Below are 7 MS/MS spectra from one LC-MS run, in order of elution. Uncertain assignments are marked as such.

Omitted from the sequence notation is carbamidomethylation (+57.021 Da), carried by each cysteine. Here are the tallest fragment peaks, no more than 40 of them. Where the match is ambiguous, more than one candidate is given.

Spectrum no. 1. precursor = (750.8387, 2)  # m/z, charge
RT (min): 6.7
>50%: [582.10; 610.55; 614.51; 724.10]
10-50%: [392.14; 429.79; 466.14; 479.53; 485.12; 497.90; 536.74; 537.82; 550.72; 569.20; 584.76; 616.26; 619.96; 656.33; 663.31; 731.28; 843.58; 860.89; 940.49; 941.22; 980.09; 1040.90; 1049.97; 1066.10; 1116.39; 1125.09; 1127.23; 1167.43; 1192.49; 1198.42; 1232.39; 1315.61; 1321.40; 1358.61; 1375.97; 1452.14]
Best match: not identified

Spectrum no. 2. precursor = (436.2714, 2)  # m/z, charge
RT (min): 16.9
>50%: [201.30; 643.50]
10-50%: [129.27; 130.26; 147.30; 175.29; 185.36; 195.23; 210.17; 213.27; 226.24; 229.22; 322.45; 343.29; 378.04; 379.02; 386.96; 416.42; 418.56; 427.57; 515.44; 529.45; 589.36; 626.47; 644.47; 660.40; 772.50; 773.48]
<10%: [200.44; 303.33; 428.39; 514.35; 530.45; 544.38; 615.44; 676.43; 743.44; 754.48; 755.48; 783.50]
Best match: VENIIRK
How sure: 0.95
Mods: none
Error: -0.5 ppm
Interpreted peaks: 129.27: y1-H2O; 147.30: y1; 201.30: a2; 229.22: b2; 303.33: y2; 322.45: y5++; 343.29: b3; 386.96: y6++; 416.42: y3; 427.57: precursor-H2O++; 529.45: y4; 530.45: y4 isotope; 626.47: y5-NH3; 643.50: y5; 644.47: y5 isotope; 754.48: y6-H2O; 772.50: y6

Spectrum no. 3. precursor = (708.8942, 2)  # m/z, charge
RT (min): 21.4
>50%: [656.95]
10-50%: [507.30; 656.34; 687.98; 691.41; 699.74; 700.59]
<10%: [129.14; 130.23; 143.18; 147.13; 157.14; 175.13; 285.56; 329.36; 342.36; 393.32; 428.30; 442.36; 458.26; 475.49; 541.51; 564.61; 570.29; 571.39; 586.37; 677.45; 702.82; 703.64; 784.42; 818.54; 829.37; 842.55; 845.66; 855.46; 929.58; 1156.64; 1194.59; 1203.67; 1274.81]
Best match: EDRSKLISEAIR
How sure: 0.80
Next best: none of these, probability 0.20
Interpreted peaks: 157.14: y1-H2O; 175.13: y1; 699.74: precursor-H2O++; 842.55: b7

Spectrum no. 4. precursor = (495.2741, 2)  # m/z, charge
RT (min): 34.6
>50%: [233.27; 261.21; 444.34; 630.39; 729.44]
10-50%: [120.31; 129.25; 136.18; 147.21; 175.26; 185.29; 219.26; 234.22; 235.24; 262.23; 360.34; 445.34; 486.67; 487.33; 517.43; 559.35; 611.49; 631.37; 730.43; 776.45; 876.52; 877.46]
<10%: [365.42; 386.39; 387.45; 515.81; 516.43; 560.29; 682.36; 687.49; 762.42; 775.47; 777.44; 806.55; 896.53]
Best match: IFVADPATR
How sure: 0.95
Mods: none
Error: -0.5 ppm
Interpreted peaks: 175.26: y1; 233.27: a2; 261.21: b2; 360.34: b3; 365.42: y7++; 444.34: y4; 445.34: y4 isotope; 559.35: y5; 560.29: y5 isotope; 630.39: y6; 631.37: y6 isotope; 729.44: y7; 730.43: y7 isotope; 876.52: y8; 877.46: y8 isotope

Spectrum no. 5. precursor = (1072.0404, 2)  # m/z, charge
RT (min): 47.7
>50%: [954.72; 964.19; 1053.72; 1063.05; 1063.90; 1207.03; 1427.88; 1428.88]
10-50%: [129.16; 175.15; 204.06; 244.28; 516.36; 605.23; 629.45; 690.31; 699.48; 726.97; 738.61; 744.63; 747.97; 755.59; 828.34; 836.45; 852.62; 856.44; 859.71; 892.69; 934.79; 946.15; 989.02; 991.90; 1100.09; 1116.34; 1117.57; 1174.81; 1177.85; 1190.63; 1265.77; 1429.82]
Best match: unknown

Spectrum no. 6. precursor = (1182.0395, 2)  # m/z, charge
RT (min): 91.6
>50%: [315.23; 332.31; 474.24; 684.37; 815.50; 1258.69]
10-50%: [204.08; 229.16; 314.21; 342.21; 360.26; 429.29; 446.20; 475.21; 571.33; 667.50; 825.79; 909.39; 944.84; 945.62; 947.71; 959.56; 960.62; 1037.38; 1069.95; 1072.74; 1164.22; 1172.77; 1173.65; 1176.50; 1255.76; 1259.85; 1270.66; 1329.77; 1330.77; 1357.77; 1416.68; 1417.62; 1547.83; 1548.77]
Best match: no reliable match

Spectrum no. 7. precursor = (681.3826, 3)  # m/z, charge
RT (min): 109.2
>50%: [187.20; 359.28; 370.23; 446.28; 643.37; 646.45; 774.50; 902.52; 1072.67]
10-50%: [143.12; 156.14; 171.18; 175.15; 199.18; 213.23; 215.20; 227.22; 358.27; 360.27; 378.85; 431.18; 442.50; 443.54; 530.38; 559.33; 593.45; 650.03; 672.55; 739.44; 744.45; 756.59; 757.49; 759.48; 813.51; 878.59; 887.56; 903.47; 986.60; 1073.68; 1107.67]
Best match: ITPDFAVLLGLQQSLSPSR
How sure: 0.99
Mods: none
Error: +2.5 ppm
Interpreted peaks: 175.15: y1; 187.20: a2; 215.20: b2; 359.28: y3; 446.28: y4; 559.33: y5; 593.45: y11++; 646.45: y6; 650.03: y12++; 744.45: b7; 774.50: y7; 902.52: y8; 903.47: y8 isotope; 1072.67: y10; 1073.68: y10 isotope

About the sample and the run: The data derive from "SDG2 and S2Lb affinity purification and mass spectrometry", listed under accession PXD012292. Sampled organism(s): Arabidopsis thaliana. Sample conditions: material: seedlings; time: 10 days old. Protease for the digest: trypsin. Data acquired on Orbitrap Fusion. Fragment masses are of low resolution, good to about 0.5 m/z.